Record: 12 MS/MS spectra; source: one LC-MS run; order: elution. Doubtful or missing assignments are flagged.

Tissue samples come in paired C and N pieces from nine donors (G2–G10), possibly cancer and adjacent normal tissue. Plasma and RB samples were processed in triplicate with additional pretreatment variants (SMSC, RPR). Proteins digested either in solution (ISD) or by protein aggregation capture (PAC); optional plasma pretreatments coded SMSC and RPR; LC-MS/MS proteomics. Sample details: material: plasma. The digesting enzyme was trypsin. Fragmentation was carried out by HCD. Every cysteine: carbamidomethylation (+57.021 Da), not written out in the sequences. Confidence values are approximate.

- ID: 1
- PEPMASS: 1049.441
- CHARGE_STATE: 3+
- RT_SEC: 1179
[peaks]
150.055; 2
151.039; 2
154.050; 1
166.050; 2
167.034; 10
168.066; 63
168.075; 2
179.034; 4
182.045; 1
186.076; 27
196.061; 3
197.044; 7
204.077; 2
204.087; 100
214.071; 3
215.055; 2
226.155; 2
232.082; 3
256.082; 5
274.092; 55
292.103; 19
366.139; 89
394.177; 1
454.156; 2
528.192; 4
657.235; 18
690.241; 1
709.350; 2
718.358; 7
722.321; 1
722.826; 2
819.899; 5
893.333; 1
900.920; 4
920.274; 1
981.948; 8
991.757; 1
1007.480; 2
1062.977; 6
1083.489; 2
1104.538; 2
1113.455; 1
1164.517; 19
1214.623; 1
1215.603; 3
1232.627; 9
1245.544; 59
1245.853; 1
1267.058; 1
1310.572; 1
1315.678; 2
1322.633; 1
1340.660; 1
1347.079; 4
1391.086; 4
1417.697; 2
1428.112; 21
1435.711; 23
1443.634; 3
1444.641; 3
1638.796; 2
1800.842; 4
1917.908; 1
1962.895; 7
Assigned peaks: 1007.48 = y(9), 1104.54 = y(10), 226.16 = b(2), 168.07 = HexNAc-2H2O oxonium, 186.08 = HexNAc-H2O oxonium, 204.09 = HexNAc oxonium, 274.09 = NeuAc-H2O oxonium, 292.10 = NeuAc oxonium, 366.14 = HexHexNAc oxonium, 528.19 = Hex2HexNAc oxonium, 657.24 = HexHexNAcNeuAc oxonium, 718.36 = Y1^2+, 819.90 = Y2^2+, 900.92 = Y3^2+, 981.95 = Y4^2+, 1062.98 = Y5^2+, 1232.63 = Y0, 1435.71 = Y1, 1638.80 = Y2, 1800.84 = Y3, 1962.90 = Y4
What it could be: {"KPEKEASN[+1913.6770]SSR": "high"}
Chemical formula: C122H204N22O73
Theoretical neutral mass: 3145.2927 Da
Backbone bonds with an ion: 2 of 10
Residues whose order the peaks leave open: E3-R11

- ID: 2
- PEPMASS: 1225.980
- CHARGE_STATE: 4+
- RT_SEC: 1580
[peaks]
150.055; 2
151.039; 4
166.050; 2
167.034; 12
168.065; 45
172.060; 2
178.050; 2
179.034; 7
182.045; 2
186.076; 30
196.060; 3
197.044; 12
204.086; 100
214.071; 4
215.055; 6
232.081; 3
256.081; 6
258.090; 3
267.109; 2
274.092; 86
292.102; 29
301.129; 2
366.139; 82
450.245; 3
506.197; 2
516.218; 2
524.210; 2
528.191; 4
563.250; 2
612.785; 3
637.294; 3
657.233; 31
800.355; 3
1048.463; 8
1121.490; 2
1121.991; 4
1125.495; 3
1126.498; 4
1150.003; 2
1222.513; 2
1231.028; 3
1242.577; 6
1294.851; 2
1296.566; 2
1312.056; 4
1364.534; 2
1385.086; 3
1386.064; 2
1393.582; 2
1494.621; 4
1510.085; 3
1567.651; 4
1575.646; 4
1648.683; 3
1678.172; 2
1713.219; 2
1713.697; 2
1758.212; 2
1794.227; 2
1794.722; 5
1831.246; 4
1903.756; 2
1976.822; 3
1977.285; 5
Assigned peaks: 450.25 = y(3), 267.11 = b(2), 524.21 = b(5), 637.29 = b(6), 800.36 = b(7), 506.20 = b(5)-H2O, 168.07 = HexNAc-2H2O oxonium, 186.08 = HexNAc-H2O oxonium, 204.09 = HexNAc oxonium, 274.09 = NeuAc-H2O oxonium, 292.10 = NeuAc oxonium, 366.14 = HexHexNAc oxonium, 528.19 = Hex2HexNAc oxonium, 657.23 = HexHexNAcNeuAc oxonium, 1048.46 = Y1^2+, 1121.49 = Y1+Fuc^2+, 1150.00 = Y2^2+, 1231.03 = Y3^2+, 1312.06 = Y4^2+, 1121.99 = Y1+Fuc^2+ M+1
What it could be: {"EHEGAIYPDN[+3007.0580]TTDFQR at M+1": "high"}
Chemical formula: C196H303N31O113
Theoretical neutral mass: 4898.8916 Da
Backbone bonds with an ion: 5 of 15
Residues whose order the peaks leave open: E1-H2, E3-A5, P8-D13, F14-R16

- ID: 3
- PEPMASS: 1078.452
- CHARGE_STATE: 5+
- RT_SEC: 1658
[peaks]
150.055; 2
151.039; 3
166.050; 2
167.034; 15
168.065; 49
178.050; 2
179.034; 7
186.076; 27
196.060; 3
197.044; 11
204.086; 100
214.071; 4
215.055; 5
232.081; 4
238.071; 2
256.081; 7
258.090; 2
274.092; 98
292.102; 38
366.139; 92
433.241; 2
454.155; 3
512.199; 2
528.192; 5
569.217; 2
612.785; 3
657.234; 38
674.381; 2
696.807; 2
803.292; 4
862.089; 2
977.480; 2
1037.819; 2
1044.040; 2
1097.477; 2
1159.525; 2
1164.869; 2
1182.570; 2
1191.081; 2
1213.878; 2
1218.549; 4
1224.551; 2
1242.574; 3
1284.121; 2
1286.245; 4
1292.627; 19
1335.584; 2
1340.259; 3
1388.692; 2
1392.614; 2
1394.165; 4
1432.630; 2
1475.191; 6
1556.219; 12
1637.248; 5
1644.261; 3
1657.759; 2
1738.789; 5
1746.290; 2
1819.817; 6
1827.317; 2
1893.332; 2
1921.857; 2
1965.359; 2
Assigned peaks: no assignments
What it could be: not identified

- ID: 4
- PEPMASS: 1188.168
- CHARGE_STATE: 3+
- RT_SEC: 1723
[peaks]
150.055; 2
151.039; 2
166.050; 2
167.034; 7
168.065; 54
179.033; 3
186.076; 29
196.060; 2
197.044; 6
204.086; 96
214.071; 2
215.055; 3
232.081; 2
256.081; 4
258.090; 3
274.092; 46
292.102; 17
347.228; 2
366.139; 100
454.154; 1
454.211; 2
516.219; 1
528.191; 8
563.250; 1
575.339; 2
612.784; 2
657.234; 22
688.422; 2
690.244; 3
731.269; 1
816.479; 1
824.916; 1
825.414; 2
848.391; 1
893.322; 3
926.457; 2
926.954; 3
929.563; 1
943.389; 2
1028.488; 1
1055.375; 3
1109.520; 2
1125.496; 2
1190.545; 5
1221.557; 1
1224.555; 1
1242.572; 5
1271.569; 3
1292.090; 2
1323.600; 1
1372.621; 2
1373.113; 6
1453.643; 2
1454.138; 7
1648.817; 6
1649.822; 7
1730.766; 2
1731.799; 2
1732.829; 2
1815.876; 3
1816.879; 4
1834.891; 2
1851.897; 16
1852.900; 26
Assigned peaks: 347.23 = y(3), 575.34 = y(5), 688.42 = y(6), 816.48 = y(7), 929.56 = y(8), 943.39 = b(8)-H2O, 168.07 = HexNAc-2H2O oxonium, 186.08 = HexNAc-H2O oxonium, 204.09 = HexNAc oxonium, 274.09 = NeuAc-H2O oxonium, 292.10 = NeuAc oxonium, 366.14 = HexHexNAc oxonium, 528.19 = Hex2HexNAc oxonium, 657.23 = HexHexNAcNeuAc oxonium, 824.92 = Y0^2+, 926.46 = Y1^2+, 1648.82 = Y0, 1851.90 = Y1, 825.41 = Y0^2+ M+1, 926.95 = Y1^2+ M+1, 1649.82 = Y0 M+1, 1852.90 = Y1 M+1
What it could be: {"N[+1913.6770]TTCQDLQIEVTVK": "high"}
Chemical formula: C141H236N24O79S
Theoretical neutral mass: 3561.4908 Da
Backbone bonds with an ion: 5 of 13
Residues whose order the peaks leave open: N1-D6, E10-V11, T12-K14

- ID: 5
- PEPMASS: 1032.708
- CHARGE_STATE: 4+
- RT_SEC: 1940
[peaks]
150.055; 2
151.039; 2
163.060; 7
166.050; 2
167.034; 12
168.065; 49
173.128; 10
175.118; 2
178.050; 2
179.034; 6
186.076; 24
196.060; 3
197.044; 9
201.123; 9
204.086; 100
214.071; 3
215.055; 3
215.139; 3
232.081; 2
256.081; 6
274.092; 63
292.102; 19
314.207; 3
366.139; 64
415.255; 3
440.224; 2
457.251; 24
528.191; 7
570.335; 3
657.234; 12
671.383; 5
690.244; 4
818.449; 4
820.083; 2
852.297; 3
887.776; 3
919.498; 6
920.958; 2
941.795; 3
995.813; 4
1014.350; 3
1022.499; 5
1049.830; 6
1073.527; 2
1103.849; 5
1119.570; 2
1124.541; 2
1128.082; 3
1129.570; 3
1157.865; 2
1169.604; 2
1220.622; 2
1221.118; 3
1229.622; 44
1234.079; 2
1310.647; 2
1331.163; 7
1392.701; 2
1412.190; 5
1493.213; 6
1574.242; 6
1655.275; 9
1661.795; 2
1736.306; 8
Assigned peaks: 175.12 = y(1), 457.25 = y(4), 570.34 = y(5), 671.38 = y(6), 818.45 = y(7), 919.50 = y(8), 920.96 = y(17)^2+, 201.12 = b(2), 314.21 = b(3), 415.26 = b(4), 440.22 = y(4)-NH3, 173.13 = a(2), 168.07 = HexNAc-2H2O oxonium, 186.08 = HexNAc-H2O oxonium, 204.09 = HexNAc oxonium, 274.09 = NeuAc-H2O oxonium, 292.10 = NeuAc oxonium, 366.14 = HexHexNAc oxonium, 528.19 = Hex2HexNAc oxonium, 657.23 = HexHexNAcNeuAc oxonium, 820.08 = Y1^3+, 887.78 = Y2^3+, 941.80 = Y3^3+, 995.81 = Y4^3+, 1049.83 = Y5^3+, 1128.08 = Y0^2+, 1229.62 = Y1^2+, 1331.16 = Y2^2+, 1412.19 = Y3^2+, 1493.21 = Y4^2+, 1574.24 = Y5^2+, 215.14 = int LT
What it could be: {"TVLTPATNHMGN[+1872.6505]VTFTIPANR": "high"}
Chemical formula: C169H275N33O83S
Theoretical neutral mass: 4126.8033 Da
Backbone bonds with an ion: 9 of 20
Residues whose order the peaks leave open: T1-V2, P5-V13, P18-N20

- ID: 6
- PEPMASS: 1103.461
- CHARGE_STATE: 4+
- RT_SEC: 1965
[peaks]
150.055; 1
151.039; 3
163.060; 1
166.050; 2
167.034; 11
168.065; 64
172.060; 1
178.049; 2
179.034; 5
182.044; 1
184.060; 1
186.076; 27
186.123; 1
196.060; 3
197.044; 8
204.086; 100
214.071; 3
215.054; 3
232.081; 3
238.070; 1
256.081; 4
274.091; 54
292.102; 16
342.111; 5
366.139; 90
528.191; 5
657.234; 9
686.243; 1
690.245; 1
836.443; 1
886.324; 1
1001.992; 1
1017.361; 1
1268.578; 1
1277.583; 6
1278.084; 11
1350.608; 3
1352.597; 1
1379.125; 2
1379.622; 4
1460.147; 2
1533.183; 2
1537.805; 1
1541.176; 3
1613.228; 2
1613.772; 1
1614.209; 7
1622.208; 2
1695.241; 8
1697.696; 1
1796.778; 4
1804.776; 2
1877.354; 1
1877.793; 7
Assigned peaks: no assignments
What it could be: no confident match

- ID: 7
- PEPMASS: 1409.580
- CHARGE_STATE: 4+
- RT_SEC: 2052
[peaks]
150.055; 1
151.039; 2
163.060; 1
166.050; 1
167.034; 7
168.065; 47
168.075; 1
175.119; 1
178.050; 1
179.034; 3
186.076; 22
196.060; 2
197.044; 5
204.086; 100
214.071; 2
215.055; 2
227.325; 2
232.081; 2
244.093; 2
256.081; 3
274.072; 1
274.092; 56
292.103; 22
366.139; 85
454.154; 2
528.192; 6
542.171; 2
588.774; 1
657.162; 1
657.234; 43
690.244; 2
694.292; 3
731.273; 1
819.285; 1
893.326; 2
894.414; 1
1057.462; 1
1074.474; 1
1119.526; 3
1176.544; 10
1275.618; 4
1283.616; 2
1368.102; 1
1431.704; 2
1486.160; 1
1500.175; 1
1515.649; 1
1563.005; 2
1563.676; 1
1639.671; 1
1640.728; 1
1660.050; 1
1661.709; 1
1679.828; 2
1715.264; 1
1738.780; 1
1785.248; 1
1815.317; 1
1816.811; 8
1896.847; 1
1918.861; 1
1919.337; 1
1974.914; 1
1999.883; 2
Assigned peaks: 175.12 = y(1), 694.29 = y(6), 894.41 = y(8), 1119.53 = y(10), 1176.54 = y(11), 588.77 = y(11)^2+, 1275.62 = y(12), 1431.70 = y(14), 244.09 = b(2), 1074.47 = b(9), 1057.46 = b(9)-NH3, 168.07 = HexNAc-2H2O oxonium, 186.08 = HexNAc-H2O oxonium, 204.09 = HexNAc oxonium, 274.09 = NeuAc-H2O oxonium, 292.10 = NeuAc oxonium, 366.14 = HexHexNAc oxonium, 528.19 = Hex2HexNAc oxonium, 657.23 = HexHexNAcNeuAc oxonium, 1715.26 = Y0^2+, 1816.81 = Y1^2+
What it could be: {"DQYVEPEN[+2204.7724]VTIQCDSGYGVVGPQSITCSGNR at M+1": "high"}
Chemical formula: C226H357N47O115S2
Theoretical neutral mass: 5633.2973 Da
Backbone bonds with an ion: 9 of 30
Residues whose order the peaks leave open: D1-Q2, Y3-V9, T10-Y17, G18-V19, P22-Q23, S24-I25, T26-N30

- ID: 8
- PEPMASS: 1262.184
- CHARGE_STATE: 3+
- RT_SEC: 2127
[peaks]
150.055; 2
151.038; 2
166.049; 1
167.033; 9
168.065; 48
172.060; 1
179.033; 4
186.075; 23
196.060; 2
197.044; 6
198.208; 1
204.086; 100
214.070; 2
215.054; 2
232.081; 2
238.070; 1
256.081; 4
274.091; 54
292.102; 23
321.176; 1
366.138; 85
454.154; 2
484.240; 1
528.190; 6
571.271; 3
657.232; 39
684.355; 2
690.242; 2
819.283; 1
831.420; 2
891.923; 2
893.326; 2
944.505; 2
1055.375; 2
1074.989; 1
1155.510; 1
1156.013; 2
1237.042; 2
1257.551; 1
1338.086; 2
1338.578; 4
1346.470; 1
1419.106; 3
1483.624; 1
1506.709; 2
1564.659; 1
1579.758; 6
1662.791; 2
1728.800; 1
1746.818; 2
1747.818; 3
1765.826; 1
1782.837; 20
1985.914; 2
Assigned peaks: 321.18 = y(3), 484.24 = y(4), 571.27 = y(5), 684.36 = y(6), 831.42 = y(7), 944.51 = y(8), 168.07 = HexNAc-2H2O oxonium, 186.08 = HexNAc-H2O oxonium, 204.09 = HexNAc oxonium, 274.09 = NeuAc-H2O oxonium, 292.10 = NeuAc oxonium, 366.14 = HexHexNAc oxonium, 528.19 = Hex2HexNAc oxonium, 657.23 = HexHexNAcNeuAc oxonium, 891.92 = Y1^2+, 1155.51 = Y4^2+, 1579.76 = Y0, 1782.84 = Y1, 1985.91 = Y2, 1156.01 = Y4^2+ M+1
What it could be: {"N[+2204.7724]ETYQLFLSYSSK": "high"}
Chemical formula: C156H242N22O85
Theoretical neutral mass: 3783.5290 Da
Backbone bonds with an ion: 6 of 12
Residues whose order the peaks leave open: N1-Q5, S11-K13

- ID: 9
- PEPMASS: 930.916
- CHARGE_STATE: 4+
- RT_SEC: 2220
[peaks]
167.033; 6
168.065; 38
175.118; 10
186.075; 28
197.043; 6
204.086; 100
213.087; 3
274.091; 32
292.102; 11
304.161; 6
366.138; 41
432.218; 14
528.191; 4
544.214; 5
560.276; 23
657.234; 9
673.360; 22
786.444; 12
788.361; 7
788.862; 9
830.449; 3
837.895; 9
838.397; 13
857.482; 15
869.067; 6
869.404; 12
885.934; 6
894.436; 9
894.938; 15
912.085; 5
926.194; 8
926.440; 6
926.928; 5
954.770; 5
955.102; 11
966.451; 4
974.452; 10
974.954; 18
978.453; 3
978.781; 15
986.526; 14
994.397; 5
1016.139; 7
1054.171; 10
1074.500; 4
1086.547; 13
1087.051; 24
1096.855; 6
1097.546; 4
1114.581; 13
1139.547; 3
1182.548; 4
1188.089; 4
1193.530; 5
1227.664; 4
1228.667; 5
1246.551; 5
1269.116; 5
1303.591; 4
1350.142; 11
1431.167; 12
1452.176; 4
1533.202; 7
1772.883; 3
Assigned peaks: no assignments
What it could be: no reliable match

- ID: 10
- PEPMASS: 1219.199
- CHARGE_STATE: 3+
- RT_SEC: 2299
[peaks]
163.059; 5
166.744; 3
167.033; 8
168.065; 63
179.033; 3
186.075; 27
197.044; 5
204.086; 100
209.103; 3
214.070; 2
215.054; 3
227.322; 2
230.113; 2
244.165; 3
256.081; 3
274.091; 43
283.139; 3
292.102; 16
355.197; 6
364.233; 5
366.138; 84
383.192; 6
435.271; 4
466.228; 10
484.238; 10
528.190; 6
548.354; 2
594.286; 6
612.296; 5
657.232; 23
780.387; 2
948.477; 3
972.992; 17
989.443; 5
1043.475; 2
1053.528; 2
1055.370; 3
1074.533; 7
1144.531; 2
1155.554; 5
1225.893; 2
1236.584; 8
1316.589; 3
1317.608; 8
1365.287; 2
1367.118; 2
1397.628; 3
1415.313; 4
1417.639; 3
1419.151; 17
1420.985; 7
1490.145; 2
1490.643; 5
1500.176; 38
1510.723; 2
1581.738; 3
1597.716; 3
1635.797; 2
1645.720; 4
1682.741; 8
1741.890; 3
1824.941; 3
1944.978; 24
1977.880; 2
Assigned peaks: 364.23 = b(3), 435.27 = b(4), 548.35 = b(5), 948.48 = y(8)-NH3, 168.07 = HexNAc-2H2O oxonium, 186.08 = HexNAc-H2O oxonium, 204.09 = HexNAc oxonium, 274.09 = NeuAc-H2O oxonium, 292.10 = NeuAc oxonium, 366.14 = HexHexNAc oxonium, 528.19 = Hex2HexNAc oxonium, 657.23 = HexHexNAcNeuAc oxonium, 972.99 = Y1^2+, 1074.53 = Y2^2+, 1155.55 = Y3^2+, 1236.58 = Y4^2+, 1317.61 = Y5^2+, 1741.89 = Y0, 1944.98 = Y1, 209.10 = int HA
What it could be: {"LLHALGGDDFLGMLN[+1913.6770]R": "high"}
Chemical formula: C150H243N27O75S
Theoretical neutral mass: 3654.5752 Da
Backbone bonds with an ion: 3 of 15
Residues whose order the peaks leave open: L1-H3, G6-R16

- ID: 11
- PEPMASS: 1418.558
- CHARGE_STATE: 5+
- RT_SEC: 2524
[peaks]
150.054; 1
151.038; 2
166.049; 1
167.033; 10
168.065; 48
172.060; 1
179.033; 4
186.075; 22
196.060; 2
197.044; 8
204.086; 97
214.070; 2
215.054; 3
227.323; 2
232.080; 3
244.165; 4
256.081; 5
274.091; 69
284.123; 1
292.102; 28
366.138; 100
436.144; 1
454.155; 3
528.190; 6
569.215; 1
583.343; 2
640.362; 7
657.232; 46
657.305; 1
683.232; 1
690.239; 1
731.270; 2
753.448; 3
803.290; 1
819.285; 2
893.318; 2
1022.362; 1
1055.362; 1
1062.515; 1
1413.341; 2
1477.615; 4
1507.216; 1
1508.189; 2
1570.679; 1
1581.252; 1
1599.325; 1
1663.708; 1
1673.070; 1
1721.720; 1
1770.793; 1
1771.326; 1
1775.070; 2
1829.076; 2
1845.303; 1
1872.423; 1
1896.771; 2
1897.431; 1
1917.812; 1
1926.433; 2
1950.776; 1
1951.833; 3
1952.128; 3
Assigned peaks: no assignments
What it could be: unassigned

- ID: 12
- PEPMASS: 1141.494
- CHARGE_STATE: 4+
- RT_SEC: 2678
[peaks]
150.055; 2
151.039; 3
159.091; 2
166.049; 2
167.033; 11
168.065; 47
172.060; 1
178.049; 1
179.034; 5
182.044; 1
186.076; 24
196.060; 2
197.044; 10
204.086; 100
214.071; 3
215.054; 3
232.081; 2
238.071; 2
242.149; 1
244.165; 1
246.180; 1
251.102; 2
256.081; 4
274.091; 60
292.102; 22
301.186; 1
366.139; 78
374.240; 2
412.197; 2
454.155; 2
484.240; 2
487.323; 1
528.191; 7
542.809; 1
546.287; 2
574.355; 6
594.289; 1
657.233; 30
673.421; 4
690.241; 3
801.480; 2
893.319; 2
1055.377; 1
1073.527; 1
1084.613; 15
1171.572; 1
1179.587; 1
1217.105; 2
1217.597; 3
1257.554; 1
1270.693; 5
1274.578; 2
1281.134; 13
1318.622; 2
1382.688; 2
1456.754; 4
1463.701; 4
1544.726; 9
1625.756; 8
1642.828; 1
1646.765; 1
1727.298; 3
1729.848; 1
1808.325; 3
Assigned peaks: 246.18 = y(2), 374.24 = y(3), 487.32 = y(4), 244.17 = y(4)^2+, 574.36 = y(5), 673.42 = y(6), 801.48 = y(7), 1084.61 = y(9), 542.81 = y(9)^2+, 1270.69 = y(10), 1456.75 = y(12), 1642.83 = y(13), 1073.53 = y(19)^2+, 1274.58 = b(12), 1257.55 = b(12)-NH3, 168.07 = HexNAc-2H2O oxonium, 186.08 = HexNAc-H2O oxonium, 204.09 = HexNAc oxonium, 274.09 = NeuAc-H2O oxonium, 292.10 = NeuAc oxonium, 366.14 = HexHexNAc oxonium, 528.19 = Hex2HexNAc oxonium, 657.23 = HexHexNAcNeuAc oxonium, 1179.59 = Y0^2+, 1281.13 = Y1^2+, 1463.70 = Y3^2+, 1544.73 = Y4^2+, 1625.76 = Y5^2+, 242.15 = int LQ, 412.20 = int PWQ, 159.09 = imm(W)
What it could be: {"IVGGTN[+2204.7724]SSWGEWPWQVSLQVK": "high"}
Chemical formula: C193H296N34O92
Theoretical neutral mass: 4561.9529 Da
Backbone bonds with an ion: 11 of 20
Residues whose order the peaks leave open: I1-V2, G3-S8, G10-E11, P13-W14, V20-K21